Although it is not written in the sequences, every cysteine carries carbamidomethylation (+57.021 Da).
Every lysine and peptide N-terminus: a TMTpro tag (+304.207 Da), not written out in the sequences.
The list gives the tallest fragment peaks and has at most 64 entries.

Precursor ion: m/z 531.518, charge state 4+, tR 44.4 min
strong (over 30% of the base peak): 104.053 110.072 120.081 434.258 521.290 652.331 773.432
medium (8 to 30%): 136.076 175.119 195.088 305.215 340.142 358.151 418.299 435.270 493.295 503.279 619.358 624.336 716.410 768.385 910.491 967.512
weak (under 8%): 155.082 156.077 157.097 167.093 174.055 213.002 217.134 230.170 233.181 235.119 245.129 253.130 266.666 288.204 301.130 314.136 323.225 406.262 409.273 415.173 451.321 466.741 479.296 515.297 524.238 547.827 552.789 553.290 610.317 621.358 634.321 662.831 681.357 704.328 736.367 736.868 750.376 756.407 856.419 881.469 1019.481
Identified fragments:
y(1) +R 175.119
y(2) +L 288.204
y(3) +F 435.270
y(4)++ +P 266.666
y(5) +S 619.358
y(6) +P 716.410
y(7) +G 773.432
y(8) +H 910.491
y(9) +G 967.512
y(10)++ +H 552.789
y(11)++ +Y 634.321
y(12)++ +G 662.831
y(13)++ +F 736.367
b(1) +E 434.258
b(2) +S 521.290
b(3) +M 652.331
b(5) +FG 856.419
b(6) +Y 1019.481
b(10)++ 704.328
y(4)-NH3 515.297
y(7)-NH3 756.407
b(2)-H2O 503.279
a(1) 406.262
a(2) 493.295
a(3) 624.336
internal GP 155.082
internal HG-CO 167.093
internal HG 195.088
internal PF-CO 217.134
internal PF 245.129
internal YH 301.130
internal GYH 358.151
internal GYHG 415.173
immonium M 104.053
immonium H 110.072
immonium F 120.081
immonium Y 136.076
cleaved tag 305.215
y(10)++ M+1 553.290
y(13)++ M+1 736.868
Best candidate: ESMFGYHGHGPSPFLR
Estimated probability: 99%
Modified residues: only the fixed ones | Elemental formula: C91[13C]7H140N24[15N]2O25S | Monoisotopic mass: 2122.0379 Da | Protein: DNA polymerase delta catalytic subunit (POLD1, P28340) | Protein positions: 196-211 | Stretches of unproven order: none

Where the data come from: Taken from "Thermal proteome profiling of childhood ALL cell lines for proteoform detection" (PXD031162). The sample derives from Homo sapiens. Conditions of this sample: material: cells; health: childhood B cell precursor acute lymphoblastic leukemia; extract: soluble protein after heat treatment; fraction: 55. Proteolysis: trypsin. Recorded with HCD fragmentation (instrument: Q Exactive HF).